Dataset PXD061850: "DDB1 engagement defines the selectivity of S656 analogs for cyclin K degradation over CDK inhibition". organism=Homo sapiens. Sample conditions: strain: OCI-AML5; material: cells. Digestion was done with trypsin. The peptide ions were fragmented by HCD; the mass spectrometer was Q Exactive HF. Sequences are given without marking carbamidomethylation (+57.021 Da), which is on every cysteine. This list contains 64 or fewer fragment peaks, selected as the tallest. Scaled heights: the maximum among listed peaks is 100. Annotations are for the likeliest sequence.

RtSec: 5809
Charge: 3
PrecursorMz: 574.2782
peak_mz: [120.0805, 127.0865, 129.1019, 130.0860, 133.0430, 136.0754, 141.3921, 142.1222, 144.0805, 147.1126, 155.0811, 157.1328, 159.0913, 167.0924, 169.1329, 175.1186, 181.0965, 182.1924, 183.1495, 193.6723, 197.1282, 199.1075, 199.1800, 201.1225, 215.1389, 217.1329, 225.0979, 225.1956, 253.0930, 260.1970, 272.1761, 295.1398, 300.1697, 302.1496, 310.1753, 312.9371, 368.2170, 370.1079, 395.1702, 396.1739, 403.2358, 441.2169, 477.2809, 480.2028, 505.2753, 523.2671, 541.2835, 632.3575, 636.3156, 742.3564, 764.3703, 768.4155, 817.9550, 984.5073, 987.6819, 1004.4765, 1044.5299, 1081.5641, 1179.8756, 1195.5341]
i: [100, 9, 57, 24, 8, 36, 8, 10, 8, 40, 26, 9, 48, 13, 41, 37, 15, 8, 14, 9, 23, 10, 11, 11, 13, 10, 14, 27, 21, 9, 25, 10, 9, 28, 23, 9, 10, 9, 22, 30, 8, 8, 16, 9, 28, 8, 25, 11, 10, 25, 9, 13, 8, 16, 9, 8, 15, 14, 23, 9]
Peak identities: 147.1126 (y1) | 310.1753 (y2) | 441.2169 (y3) | 742.3564 (y6) | 368.2170 (b3) | 505.2753 (b4) | 636.3156 (b5) | 764.3703 (b6) | 129.1019 (y1-H2O) | 130.0860 (y1-NH3) | 225.1956 (a2) | 477.2809 (a4) | 302.1496 (int PGF) | 120.0805 (immonium F) | 136.0754 (immonium Y)
Peptide call: [Delta:H(2)C(2)]-LLDHMQNTPGFMYK
Probability: 90%
Mods: an acetaldehyde adduct on the N-terminus
Monoisotopic mass: 1719.8113 Da
Bond coverage: 8 of 13
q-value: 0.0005
Species: Homo sapiens
Measured neutral mass: 1719.813 Da
Residues the ladder does not order: L1-D3, N7-T8, P9-F11